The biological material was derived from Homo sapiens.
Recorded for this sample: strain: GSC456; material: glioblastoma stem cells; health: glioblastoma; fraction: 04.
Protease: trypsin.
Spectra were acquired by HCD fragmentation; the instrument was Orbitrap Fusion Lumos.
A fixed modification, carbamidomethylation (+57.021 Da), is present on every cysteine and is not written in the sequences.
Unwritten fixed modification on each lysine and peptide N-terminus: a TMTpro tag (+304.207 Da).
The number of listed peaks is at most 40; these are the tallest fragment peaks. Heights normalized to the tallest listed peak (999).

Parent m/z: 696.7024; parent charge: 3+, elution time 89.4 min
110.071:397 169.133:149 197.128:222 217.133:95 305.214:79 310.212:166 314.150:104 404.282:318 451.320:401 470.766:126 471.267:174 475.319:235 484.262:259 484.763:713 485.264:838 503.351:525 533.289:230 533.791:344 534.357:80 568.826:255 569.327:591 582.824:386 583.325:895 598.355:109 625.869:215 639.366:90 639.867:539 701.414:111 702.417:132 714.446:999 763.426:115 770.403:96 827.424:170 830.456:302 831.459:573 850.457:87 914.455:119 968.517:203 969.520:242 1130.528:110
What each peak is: [(451.320, "y1"), (598.355, "y2"), (770.403, "y4"), (827.424, "y5"), (914.455, "y6"), (1130.528, "y8"), (404.282, "b1"), (503.351, "b2"), (714.446, "b4"), (534.357, "y2-CH4SO"), (763.426, "y5-CH4SO"), (850.457, "y6-CH4SO"), (305.214, "whole tag")]
Best hit: VVPNPFSESGGDM[Oxidation]K
Probability: 99%
Alternative assignments: none
Calculated mass: 2087.0854 Da; Precursor error: -0.0 ppm; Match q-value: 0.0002; Species: Homo sapiens; Observed mass: 2087.085 Da